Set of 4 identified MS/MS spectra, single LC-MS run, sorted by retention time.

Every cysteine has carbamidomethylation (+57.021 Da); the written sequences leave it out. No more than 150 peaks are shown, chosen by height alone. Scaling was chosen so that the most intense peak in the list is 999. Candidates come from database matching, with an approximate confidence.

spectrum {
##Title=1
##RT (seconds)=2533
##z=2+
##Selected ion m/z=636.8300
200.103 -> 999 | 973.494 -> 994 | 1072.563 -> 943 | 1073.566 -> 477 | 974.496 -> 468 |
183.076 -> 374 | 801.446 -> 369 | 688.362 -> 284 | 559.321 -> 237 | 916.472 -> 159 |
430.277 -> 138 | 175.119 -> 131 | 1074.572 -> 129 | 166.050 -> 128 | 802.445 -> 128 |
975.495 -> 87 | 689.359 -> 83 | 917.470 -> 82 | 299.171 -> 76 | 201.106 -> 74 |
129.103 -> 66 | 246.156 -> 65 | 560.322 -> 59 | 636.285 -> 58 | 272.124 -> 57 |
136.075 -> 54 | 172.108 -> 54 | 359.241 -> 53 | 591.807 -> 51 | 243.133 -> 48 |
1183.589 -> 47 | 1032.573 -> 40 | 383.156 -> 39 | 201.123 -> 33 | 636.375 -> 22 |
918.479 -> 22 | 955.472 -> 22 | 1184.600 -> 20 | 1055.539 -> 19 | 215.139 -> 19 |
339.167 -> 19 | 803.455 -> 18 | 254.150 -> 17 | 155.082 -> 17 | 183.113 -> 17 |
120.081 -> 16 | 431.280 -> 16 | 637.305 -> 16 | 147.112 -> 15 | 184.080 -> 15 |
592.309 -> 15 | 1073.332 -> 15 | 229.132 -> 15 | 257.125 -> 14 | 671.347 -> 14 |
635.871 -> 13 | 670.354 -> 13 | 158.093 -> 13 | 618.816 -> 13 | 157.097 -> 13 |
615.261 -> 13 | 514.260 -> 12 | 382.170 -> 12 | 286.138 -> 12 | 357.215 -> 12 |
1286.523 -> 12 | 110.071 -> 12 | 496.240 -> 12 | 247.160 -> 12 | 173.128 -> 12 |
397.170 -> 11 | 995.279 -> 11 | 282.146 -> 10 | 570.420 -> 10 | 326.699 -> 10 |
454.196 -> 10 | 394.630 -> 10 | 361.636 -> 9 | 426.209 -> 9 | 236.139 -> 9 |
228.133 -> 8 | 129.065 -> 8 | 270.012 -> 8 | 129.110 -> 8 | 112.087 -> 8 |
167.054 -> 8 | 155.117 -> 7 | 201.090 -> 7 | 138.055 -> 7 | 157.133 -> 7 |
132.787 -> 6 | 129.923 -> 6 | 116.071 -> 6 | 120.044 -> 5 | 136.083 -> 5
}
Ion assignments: 175.119 -> y1+ +R, 246.156 -> y2+ +A, 359.241 -> y3+ +L, 430.277 -> y4+ +A, 559.321 -> y5+ +E, 688.362 -> y6+ +E, 801.446 -> y7+ +L, 916.472 -> y8+ +D, 973.494 -> y9+ +G, 1072.563 -> y10+ +V, 200.103 -> b2+ +AQ, 299.171 -> b3+ +V, 158.093 -> y1-NH3+, 229.132 -> y2-NH3+, 670.354 -> y6-H2O+, 1055.539 -> y10-NH3+, 1183.589 -> y11-NH3+, 591.807 -> y11-H2O++, 183.076 -> b2-NH3+, 282.146 -> b3-NH3+, 339.167 -> b4-NH3+, 454.196 -> b5-NH3+, 172.108 -> a2+, 129.103 -> int. VG-CO, 157.097 -> int. VG, 215.139 -> int. LE-CO, 228.133 -> int. QV, 243.133 -> int. LE, 272.124 -> int. VGD, 286.138 -> int. GDL, 112.087 -> immonium R-NH3, 184.080 -> b2-NH3+ iso1, 201.106 -> b2+ iso1, 247.160 -> y2+ iso1, 431.280 -> y4+ iso1, 560.322 -> y5+ iso1, 592.309 -> y11-H2O++ iso1, 689.359 -> y6+ iso1, 802.445 -> y7+ iso1, 803.455 -> y7+ iso2, 917.470 -> y8+ iso1, 918.479 -> y8+ iso2, 974.496 -> y9+ iso1, 975.495 -> y9+ iso2, 1073.566 -> y10+ iso1, 1074.572 -> y10+ iso2, 1184.600 -> y11-NH3+ iso1
Assignment: AQVGDLEEALAR via the M+1 peak (good)

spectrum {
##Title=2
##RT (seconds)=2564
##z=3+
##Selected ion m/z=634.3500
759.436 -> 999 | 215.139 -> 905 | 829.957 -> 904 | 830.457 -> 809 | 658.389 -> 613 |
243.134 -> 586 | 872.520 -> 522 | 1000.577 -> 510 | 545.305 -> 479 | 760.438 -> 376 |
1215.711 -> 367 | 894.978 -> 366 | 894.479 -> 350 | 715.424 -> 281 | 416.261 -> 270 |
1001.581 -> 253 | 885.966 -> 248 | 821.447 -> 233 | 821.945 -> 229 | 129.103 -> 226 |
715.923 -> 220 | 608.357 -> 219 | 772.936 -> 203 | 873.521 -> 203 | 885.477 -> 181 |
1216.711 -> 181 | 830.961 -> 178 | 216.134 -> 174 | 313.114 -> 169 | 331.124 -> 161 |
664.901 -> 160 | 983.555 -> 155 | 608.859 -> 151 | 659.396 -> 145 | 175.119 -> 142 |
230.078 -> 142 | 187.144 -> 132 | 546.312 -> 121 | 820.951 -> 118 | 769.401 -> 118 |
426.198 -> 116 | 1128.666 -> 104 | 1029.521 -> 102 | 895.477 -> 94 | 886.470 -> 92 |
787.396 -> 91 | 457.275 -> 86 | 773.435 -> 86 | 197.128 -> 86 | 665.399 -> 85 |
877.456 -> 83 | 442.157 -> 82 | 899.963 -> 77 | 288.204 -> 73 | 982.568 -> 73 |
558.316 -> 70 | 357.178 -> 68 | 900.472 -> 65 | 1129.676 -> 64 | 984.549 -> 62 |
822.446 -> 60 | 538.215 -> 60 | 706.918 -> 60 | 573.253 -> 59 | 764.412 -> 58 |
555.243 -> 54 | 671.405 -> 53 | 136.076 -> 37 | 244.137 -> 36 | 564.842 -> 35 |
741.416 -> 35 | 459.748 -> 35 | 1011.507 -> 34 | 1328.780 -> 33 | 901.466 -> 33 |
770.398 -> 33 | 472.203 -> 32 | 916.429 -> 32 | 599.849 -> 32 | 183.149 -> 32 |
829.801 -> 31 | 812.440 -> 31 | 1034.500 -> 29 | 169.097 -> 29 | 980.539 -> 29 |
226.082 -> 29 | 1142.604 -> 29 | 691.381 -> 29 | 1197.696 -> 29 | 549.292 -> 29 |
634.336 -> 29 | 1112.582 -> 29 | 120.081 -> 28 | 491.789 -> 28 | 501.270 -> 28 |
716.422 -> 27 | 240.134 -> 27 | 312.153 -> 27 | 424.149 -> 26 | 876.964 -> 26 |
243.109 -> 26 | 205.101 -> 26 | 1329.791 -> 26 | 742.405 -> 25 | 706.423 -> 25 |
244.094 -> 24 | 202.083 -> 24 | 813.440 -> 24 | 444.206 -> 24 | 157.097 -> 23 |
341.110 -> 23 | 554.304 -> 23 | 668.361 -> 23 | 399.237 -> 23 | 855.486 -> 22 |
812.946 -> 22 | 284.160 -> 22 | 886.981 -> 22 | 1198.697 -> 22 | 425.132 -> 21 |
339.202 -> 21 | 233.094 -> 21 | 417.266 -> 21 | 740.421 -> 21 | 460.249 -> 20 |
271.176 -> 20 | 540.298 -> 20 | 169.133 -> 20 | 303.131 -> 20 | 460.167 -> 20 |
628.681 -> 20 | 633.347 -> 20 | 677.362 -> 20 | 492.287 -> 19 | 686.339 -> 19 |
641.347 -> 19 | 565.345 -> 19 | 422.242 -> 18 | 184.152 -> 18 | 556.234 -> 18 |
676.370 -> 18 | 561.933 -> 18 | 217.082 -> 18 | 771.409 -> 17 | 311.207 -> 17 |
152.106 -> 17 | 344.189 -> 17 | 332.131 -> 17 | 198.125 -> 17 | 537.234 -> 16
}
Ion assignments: 175.119 -> y1+ +R, 288.204 -> y2+ +L, 416.261 -> y3+ +Q, 545.305 -> y4+ +E, 658.389 -> y5+ +L, 759.436 -> y6+ +T, 872.520 -> y7+ +L, 1000.577 -> y8+ +Q, 1128.666 -> y9+ +K, 564.842 -> y9++, 1215.711 -> y10+ +S, 608.357 -> y10++, 1328.780 -> y11+ +I, 664.901 -> y11++, 715.424 -> y12++ +T, 772.936 -> y13++ +D, 829.957 -> y14++ +N, 894.479 -> y15++ +E, 243.134 -> b2+ +LE, 357.178 -> b3+ +N, 472.203 -> b4+ +D, 573.253 -> b5+ +T, 686.339 -> b6+ +I, 1029.521 -> b9+ +SKQ, 1142.604 -> b10+ +L, 271.176 -> y2-NH3+, 399.237 -> y3-NH3+, 742.405 -> y6-NH3+, 855.486 -> y7-NH3+, 982.568 -> y8-H2O+, 983.555 -> y8-NH3+, 491.789 -> y8-H2O++, 1197.696 -> y10-H2O+, 599.849 -> y10-NH3++, 706.423 -> y12-H2O++, 820.951 -> y14-H2O++, 821.447 -> y14-NH3++, 885.477 -> y15-H2O++, 885.966 -> y15-NH3++, 555.243 -> b5-H2O+, 1011.507 -> b9-H2O+, 215.139 -> a2+, 444.206 -> a4+, 628.681 -> parent-NH3+++, 198.125 -> int. SK-H2O, 202.083 -> int. ND-CO, 216.134 -> int. SK, 217.082 -> int. DT, 226.082 -> int. EN-H2O, 230.078 -> int. ND, 244.094 -> int. EN, 313.114 -> int. NDT-H2O, 331.124 -> int. NDT, 457.275 -> int. ISKQ, 460.167 -> int. ENDT, 244.137 -> b2+ iso1, 332.131 -> int. NDT iso1, 417.266 -> y3+ iso1, 492.287 -> y8-H2O++ iso1, 546.312 -> y4+ iso1, 565.345 -> y9++ iso1, 608.859 -> y10++ iso1, 659.396 -> y5+ iso1, 665.399 -> y11++ iso1, 715.923 -> y12++ iso1, 716.422 -> y12++ iso2, 760.438 -> y6+ iso1, 773.435 -> y13++ iso1, 821.945 -> y14-NH3++ iso1, 822.446 -> y14-NH3++ iso2, 830.457 -> y14++ iso1, 830.961 -> y14++ iso2, 873.521 -> y7+ iso1, 886.470 -> y15-NH3++ iso1, 894.978 -> y15++ iso1, 895.477 -> y15++ iso2, 1001.581 -> y8+ iso1, 1129.676 -> y9+ iso1, 1198.697 -> y10-H2O+ iso1, 1216.711 -> y10+ iso1, 1329.791 -> y11+ iso1
Assignment: LENDTISKQLTLEQLR (firm)

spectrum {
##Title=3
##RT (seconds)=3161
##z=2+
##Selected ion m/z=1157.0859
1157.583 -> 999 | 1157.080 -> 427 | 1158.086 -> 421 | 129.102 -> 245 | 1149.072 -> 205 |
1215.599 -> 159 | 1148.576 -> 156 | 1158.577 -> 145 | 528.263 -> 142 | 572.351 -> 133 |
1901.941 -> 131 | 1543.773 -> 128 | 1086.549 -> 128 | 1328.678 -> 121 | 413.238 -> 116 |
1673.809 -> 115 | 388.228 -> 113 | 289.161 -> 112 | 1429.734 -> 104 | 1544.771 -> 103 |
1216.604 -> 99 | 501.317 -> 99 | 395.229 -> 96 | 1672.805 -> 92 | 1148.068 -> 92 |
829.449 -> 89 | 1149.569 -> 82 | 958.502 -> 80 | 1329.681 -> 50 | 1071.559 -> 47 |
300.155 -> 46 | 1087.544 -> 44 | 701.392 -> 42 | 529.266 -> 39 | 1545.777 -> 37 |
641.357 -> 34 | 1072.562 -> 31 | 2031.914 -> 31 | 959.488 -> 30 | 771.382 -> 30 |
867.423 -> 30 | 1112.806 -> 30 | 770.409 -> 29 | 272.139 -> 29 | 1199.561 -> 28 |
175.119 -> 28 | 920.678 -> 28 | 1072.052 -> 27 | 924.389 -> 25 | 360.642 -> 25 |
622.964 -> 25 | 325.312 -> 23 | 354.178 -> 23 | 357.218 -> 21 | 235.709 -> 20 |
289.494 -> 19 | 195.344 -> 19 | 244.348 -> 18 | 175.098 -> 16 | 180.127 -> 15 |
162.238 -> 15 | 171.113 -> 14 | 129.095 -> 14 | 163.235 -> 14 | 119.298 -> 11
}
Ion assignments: 175.119 -> y1+ +R, 289.161 -> y2+ +N, 388.228 -> y3+ +V, 501.317 -> y4+ +L, 572.351 -> y5+ +A, 701.392 -> y6+ +E, 829.449 -> y7+ +Q, 958.502 -> y8+ +E, 1086.549 -> y9+ +Q, 1215.599 -> y10+ +E, 1328.678 -> y11+ +L, 1429.734 -> y12+ +T, 1543.773 -> y13+ +N, 1672.805 -> y14+ +E, 1071.559 -> y18++, 300.155 -> b2+ +[Acetyl]-EK, 413.238 -> b3+ +I, 528.263 -> b4+ +D, 641.357 -> b5+ +L, 272.139 -> y2-NH3+, 395.229 -> b3-H2O+, 867.423 -> b7-NH3+, 1148.068 -> parent-H2O++, 1148.576 -> parent-NH3++, 1157.080 -> parent++, 529.266 -> b4+ iso1, 1072.052 -> y18++ iso1, 1072.562 -> y18++ iso2, 1087.544 -> y9+ iso1, 1149.072 -> parent-NH3++ iso1, 1149.569 -> parent-NH3++ iso2, 1157.583 -> parent++ iso1, 1158.086 -> parent++ iso2, 1216.604 -> y10+ iso1, 1329.681 -> y11+ iso1, 1544.771 -> y13+ iso1, 1545.777 -> y13+ iso2, 1673.809 -> y14+ iso1
Assignment: [Acetyl]-EKIDLENTLEQEQEALVNR (firm)

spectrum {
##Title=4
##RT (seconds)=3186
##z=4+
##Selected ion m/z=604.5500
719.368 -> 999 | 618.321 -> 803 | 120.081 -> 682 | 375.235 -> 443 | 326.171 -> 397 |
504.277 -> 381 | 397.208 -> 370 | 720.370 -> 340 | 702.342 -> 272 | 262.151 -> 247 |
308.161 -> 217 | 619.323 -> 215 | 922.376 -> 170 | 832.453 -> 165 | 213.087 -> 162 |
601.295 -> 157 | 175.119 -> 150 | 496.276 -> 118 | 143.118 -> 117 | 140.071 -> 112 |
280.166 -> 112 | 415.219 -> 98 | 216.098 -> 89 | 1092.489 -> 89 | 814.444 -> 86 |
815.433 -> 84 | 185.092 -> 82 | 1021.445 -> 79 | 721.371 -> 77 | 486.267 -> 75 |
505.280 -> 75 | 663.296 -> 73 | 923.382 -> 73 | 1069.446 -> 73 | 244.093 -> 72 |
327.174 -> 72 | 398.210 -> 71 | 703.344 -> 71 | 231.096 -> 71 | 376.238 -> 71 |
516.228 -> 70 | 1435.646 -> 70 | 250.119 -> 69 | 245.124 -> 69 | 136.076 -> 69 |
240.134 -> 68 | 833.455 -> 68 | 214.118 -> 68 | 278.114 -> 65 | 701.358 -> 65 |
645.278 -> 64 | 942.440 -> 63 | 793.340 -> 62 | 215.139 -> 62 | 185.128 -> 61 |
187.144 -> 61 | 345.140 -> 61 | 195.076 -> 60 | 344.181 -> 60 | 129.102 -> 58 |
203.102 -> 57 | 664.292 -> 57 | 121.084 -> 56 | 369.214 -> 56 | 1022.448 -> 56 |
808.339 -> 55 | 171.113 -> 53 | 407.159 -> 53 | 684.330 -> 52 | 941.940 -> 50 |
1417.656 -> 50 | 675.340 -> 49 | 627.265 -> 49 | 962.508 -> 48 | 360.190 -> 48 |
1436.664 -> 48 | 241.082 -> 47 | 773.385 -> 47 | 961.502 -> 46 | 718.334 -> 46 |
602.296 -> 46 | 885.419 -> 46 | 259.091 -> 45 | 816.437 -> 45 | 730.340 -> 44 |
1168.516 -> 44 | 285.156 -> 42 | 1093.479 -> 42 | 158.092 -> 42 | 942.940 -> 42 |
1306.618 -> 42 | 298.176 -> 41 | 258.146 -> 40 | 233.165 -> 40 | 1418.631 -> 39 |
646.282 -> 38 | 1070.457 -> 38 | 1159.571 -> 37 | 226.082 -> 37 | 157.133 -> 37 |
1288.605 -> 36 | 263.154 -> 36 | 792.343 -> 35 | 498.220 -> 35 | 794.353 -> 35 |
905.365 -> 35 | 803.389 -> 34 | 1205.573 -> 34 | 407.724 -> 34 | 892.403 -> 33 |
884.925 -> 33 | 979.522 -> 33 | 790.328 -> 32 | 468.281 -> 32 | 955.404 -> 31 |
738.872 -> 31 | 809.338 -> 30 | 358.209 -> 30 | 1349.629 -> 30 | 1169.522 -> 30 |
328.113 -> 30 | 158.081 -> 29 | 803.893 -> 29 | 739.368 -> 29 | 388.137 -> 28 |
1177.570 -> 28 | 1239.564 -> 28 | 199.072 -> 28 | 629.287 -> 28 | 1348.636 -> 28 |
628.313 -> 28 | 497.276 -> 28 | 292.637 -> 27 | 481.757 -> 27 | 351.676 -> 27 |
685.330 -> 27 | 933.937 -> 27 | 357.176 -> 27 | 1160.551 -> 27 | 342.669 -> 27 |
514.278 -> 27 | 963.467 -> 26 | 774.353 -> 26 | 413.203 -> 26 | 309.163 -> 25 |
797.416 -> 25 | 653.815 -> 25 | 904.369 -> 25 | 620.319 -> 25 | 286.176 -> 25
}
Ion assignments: 175.119 -> y1+ +R, 262.151 -> y2+ +S, 375.235 -> y3+ +L, 504.277 -> y4+ +E, 618.321 -> y5+ +N, 719.368 -> y6+ +T, 360.190 -> y6++, 832.453 -> y7+ +L, 979.522 -> y8+ +F, 231.096 -> b2+ +ET, 344.181 -> b3+ +L, 415.219 -> b4+ +A, 1177.570 -> b10+, 1306.618 -> b11+ +E, 653.815 -> b11++, 1435.646 -> b12+ +E, 718.334 -> b12++, 158.092 -> y1-NH3+, 245.124 -> y2-NH3+, 358.209 -> y3-NH3+, 486.267 -> y4-H2O+, 601.295 -> y5-NH3+, 701.358 -> y6-H2O+, 702.342 -> y6-NH3+, 351.676 -> y6-NH3++, 814.444 -> y7-H2O+, 815.433 -> y7-NH3+, 407.724 -> y7-H2O++, 961.502 -> y8-H2O+, 1348.636 -> y11-H2O+, 1349.629 -> y11-NH3+, 738.872 -> y12-H2O++, 803.389 -> y13-H2O++, 884.925 -> y14-H2O++, 885.419 -> y14-NH3++, 941.940 -> y15-H2O++, 213.087 -> b2-H2O+, 326.171 -> b3-H2O+, 397.208 -> b4-H2O+, 496.276 -> b5-H2O+, 773.385 -> b7-H2O+, 1159.571 -> b10-H2O+, 1160.551 -> b10-NH3+, 1288.605 -> b11-H2O+, 1417.656 -> b12-H2O+, 1418.631 -> b12-NH3+, 203.102 -> a2+, 143.118 -> int. AV-CO, 157.133 -> int. LA-CO, 171.113 -> int. AV, 185.128 -> int. LA, 187.144 -> int. TL-CO, 214.118 -> int. VN, 215.139 -> int. TL, 216.098 -> int. TN, 226.082 -> int. NE-H2O, 240.134 -> int. EK-H2O, 241.082 -> int. EE-H2O, 244.093 -> int. NE, 250.119 -> int. NY-CO, 258.146 -> int. EK, 259.091 -> int. EE, 278.114 -> int. NY, 285.156 -> int. AVN, 286.176 -> int. TLA, 345.140 -> int. TNE, 357.176 -> int. NEL, 388.137 -> int. EEE, 407.159 -> int. NYE, 516.228 -> int. EKEE, 120.081 -> immonium F, 136.076 -> immonium Y, 121.084 -> immonium F iso1, 263.154 -> y2+ iso1, 327.174 -> b3-H2O+ iso1, 376.238 -> y3+ iso1, 398.210 -> b4-H2O+ iso1, 497.276 -> b5-H2O+ iso1, 505.280 -> y4+ iso1, 602.296 -> y5-NH3+ iso1, 619.323 -> y5+ iso1, 703.344 -> y6-NH3+ iso1, 720.370 -> y6+ iso1, 721.371 -> y6+ iso2, 739.368 -> y12-H2O++ iso1, 803.893 -> y13-H2O++ iso1, 816.437 -> y7-NH3+ iso1, 833.455 -> y7+ iso1, 942.440 -> y15-H2O++ iso1, 942.940 -> y15-H2O++ iso2, 962.508 -> y8-H2O+ iso1
Assignment: ETLAVNYEKEEEFLTNELSR via the M+1 peak (good)

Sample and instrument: Species sampled: Homo sapiens. Proteolysis: trypsin. Precursors were fragmented using HCD.